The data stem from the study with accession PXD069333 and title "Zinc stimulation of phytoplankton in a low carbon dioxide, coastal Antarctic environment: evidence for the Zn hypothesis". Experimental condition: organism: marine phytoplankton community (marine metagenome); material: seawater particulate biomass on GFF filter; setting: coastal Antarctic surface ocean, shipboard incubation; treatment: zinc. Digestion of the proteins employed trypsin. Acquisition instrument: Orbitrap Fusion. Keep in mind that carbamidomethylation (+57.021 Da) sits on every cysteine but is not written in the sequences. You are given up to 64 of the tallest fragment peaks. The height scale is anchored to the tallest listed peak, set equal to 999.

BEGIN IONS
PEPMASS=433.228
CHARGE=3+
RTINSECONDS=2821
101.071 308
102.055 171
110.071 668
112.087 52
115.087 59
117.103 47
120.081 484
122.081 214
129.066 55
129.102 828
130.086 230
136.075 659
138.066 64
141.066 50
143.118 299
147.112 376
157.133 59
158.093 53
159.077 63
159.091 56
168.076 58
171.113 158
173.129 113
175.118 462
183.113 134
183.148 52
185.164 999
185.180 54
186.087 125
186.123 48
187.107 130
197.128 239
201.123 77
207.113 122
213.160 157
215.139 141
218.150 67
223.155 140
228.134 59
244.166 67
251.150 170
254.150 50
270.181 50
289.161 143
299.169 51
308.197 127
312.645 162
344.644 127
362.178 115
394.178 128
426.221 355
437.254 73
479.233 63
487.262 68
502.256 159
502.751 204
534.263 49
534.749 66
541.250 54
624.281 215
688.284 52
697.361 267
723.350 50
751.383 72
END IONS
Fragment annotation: imm. Q at 101.071, imm. H at 110.071, imm. R-NH3 at 112.087, y1-NH3 at 158.093, y1 at 175.118, a2 at 185.164, b2 at 213.160, internal-GLV at 270.181, y3 at 289.161, internal-QGL at 299.169, y6-CH4SO++ at 312.645, y6++ at 344.644, y7-CH4SO++ at 362.178, y7++ at 394.178, y4 at 426.221, y9++ at 479.233, y10-H2O++ at 534.263, y10-NH3++ at 534.749, y5 at 541.250, y6-CH4SO at 624.281, y6 at 688.284, y7-CH4SO at 723.350
Top hit: LVQGLVM[Oxidation]DHGGR (0.99)
Elemental formula: C54H92N18O17S
Share of listed intensity explained: 40%
Bonds covered: 8 of 11
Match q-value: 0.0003
Neutral mass: 1296.662 Da